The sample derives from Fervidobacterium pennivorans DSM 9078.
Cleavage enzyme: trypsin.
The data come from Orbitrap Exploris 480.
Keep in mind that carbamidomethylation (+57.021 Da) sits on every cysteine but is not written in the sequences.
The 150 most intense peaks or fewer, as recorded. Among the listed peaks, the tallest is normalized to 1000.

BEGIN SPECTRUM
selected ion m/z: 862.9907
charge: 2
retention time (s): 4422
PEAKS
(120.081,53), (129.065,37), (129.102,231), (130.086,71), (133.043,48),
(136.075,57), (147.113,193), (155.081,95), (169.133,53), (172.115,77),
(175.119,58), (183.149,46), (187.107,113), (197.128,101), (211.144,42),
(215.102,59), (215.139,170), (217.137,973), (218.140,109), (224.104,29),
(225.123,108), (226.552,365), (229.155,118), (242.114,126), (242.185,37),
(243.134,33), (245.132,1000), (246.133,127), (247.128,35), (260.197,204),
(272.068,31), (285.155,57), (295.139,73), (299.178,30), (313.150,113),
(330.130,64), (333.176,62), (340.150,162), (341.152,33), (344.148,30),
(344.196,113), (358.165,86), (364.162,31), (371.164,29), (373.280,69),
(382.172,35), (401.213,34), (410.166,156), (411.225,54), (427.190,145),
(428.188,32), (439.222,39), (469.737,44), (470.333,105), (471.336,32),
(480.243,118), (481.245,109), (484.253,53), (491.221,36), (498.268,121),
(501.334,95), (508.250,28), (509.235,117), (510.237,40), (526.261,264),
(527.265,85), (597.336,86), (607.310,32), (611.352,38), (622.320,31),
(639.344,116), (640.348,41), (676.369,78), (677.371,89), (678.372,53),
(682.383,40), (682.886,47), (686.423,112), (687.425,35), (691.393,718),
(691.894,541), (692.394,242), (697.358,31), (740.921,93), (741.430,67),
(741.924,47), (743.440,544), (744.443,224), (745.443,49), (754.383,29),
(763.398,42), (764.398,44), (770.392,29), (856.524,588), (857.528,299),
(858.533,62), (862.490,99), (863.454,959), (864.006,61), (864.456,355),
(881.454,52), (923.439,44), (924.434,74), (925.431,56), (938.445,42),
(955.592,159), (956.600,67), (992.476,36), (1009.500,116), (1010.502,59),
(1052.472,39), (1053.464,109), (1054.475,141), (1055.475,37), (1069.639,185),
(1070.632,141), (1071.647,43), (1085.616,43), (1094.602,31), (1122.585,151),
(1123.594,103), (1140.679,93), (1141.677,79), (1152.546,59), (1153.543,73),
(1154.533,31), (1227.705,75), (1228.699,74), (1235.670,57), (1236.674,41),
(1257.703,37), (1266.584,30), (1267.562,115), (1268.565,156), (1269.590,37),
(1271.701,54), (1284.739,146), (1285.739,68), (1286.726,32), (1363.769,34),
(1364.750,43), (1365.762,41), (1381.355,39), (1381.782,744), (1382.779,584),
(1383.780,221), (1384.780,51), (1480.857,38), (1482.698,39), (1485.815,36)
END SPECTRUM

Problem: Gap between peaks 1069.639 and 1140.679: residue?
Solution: The observed gap, 71.040, agrees with the residue mass of alanine (A), 71.037.

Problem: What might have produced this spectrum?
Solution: MIVPGSANVIGGQGAIIK
Estimated probability: 99%

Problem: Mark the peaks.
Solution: int GA at 129.065, y1-H2O at 129.102, y1-NH3 at 130.086, y1 at 147.113, int PG at 155.081, int VP-CO at 169.133, int VP at 197.128, a2 at 217.137, a2 isotope at 218.140, int PGS-H2O at 224.104, int PGS at 242.114, y2-H2O at 242.185, b2 at 245.132, b2 isotope at 246.133, y2 at 260.197, int ANV at 285.155, int PGSA at 313.150, b3 at 344.196, y3 at 373.280, int PGSAN at 427.190, b5 at 498.268, y5 at 501.334, int PGSANV at 526.261, int PGSANV isotope at 527.265, y15-H2O^2+ at 682.383, y15-NH3^2+ at 682.886, y7 at 686.423, y7 isotope at 687.425, y15^2+ at 691.393, y15^2+ isotope at 691.894, y15^2+ 2nd isotope at 692.394, y16^2+ at 740.921, y8 at 743.440, y8 isotope at 744.443, y8 2nd isotope at 745.443, b8 at 770.392, y9 at 856.524, y9 isotope at 857.528, y9 2nd isotope at 858.533, y10 at 955.592, y10 isotope at 956.600, y11 at 1069.639, y12 at 1140.679, y12 isotope at 1141.677, y13 at 1227.705, y13 isotope at 1228.699, y14 at 1284.739, y14 isotope at 1285.739, y15-H2O at 1363.769, y15-NH3 at 1364.750, y15-NH3 isotope at 1365.762, y15 at 1381.782, y15 isotope at 1382.779, y15 2nd isotope at 1383.780, y15 3rd isotope at 1384.780, y16 at 1480.857

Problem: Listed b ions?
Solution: b2, b3, b5 and b8.

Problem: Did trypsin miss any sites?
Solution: No missed sites.